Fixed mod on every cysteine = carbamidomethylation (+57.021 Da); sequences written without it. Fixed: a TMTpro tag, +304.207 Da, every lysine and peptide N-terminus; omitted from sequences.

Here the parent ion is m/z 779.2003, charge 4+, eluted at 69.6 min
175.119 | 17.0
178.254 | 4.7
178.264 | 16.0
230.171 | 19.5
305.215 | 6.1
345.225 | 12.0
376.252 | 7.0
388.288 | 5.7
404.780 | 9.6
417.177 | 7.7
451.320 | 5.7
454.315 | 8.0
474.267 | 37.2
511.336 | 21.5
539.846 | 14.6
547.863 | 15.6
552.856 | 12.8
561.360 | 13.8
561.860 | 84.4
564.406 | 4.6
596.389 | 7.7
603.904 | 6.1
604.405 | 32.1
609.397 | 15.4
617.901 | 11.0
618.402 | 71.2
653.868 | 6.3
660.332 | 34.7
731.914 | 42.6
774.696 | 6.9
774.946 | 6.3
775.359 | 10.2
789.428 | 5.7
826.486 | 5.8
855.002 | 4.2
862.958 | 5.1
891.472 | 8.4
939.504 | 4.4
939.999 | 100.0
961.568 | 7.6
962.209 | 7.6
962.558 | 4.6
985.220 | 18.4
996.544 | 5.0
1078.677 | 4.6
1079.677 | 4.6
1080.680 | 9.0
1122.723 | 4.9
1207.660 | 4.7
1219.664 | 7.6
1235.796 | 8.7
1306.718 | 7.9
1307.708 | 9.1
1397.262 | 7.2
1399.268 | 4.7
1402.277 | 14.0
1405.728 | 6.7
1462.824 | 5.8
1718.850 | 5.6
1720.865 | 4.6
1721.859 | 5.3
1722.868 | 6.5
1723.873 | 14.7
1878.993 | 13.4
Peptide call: AKVNTIPGFDGVVKDADEAVR - 99%
Molecular formula: C120[13C]21H232N30[15N]6O41
Calculated monoisotopic mass: 3112.7702 Da
Precursor error: +0.6 ppm
Protein match: Propionyl-CoA carboxylase alpha chain, mitochondrial (Pcca, Q91ZA3)
Protein's organism: Mus musculus
Measured neutral mass: 3112.772 Da
Fragment annotation:
  175.119 y1
  305.215 whole tag
  345.225 y3
  376.252 b1
  404.780 b2++
  417.177 internal-PGFD
  454.315 b3++
  474.267 y4
  511.336 b4++
  552.856 b5-H2O++
  561.860 b5++
  609.397 b6-H2O++
  618.402 b6++
  653.868 y9++
  660.332 y6
  731.914 y11++
  774.696 prec-H2O++++
  774.946 prec-NH3++++
  775.359 y7
  789.428 y12++
  826.486 b10++
  855.002 b11++
  862.958 y13++
  891.472 y14++
  939.999 y15++
  996.544 y16++
  1122.723 b5
  1207.660 y8
  1235.796 b6
  1306.718 y9
  1462.824 y11
  1878.993 y15

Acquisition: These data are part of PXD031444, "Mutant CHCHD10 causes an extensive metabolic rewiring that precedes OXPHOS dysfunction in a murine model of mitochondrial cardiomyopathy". The sample derives from Mus musculus. Digestion of the proteins employed trypsin. Acquisition: HCD on Orbitrap Fusion Lumos.